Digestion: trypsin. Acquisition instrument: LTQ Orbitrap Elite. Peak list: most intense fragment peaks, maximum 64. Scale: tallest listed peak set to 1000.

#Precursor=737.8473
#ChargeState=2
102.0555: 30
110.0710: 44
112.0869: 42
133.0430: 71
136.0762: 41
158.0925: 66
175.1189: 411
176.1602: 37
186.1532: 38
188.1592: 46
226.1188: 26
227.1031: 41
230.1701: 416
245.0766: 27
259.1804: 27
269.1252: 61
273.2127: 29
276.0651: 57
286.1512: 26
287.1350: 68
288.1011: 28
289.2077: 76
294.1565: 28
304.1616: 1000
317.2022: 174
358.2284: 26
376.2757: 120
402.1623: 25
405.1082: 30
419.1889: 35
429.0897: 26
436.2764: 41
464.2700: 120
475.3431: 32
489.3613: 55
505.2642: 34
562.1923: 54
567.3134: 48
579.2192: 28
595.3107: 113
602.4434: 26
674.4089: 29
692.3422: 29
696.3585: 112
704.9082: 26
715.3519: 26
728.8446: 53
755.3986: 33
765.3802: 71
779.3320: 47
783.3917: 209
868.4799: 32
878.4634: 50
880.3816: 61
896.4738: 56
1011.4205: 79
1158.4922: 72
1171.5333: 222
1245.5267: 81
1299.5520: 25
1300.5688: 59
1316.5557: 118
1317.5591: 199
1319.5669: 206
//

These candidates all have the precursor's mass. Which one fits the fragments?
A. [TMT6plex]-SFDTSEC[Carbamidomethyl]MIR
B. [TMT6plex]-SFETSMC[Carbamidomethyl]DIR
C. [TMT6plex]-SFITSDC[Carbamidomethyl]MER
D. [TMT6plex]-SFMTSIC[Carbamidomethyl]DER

Option D: [TMT6plex]-SFMTSIC[Carbamidomethyl]DER.

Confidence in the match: 99%
Assignments:
- 102.0555: E immonium
- 112.0869: R-NH3 immonium
- 133.0430: C(cam) immonium
- 158.0925: y_1-NH3
- 175.1189: y_1
- 230.1701: intact tag
- 245.0766: internal DE
- 276.0651: internal C[Carbamidomethyl]D
- 286.1512: y_2-H2O
- 287.1350: y_2-NH3
- 289.2077: a_1
- 304.1616: y_2
- 317.2022: b_1
- 402.1623: y_3-NH3
- 405.1082: internal C[Carbamidomethyl]DE
- 419.1889: y_3
- 436.2764: a_2
- 464.2700: b_2
- 562.1923: y_4-NH3
- 567.3134: a_3
- 579.2192: y_4
- 595.3107: b_3
- 696.3585: b_4
- 728.8446: precursor-H2O++
- 755.3986: a_5
- 765.3802: b_5-H2O
- 779.3320: y_6
- 783.3917: b_5
- 868.4799: a_6
- 878.4634: b_6-H2O
- 880.3816: y_7
- 896.4738: b_6
- 1011.4205: y_8
- 1158.4922: y_9
- 1171.5333: b_8
- 1300.5688: b_9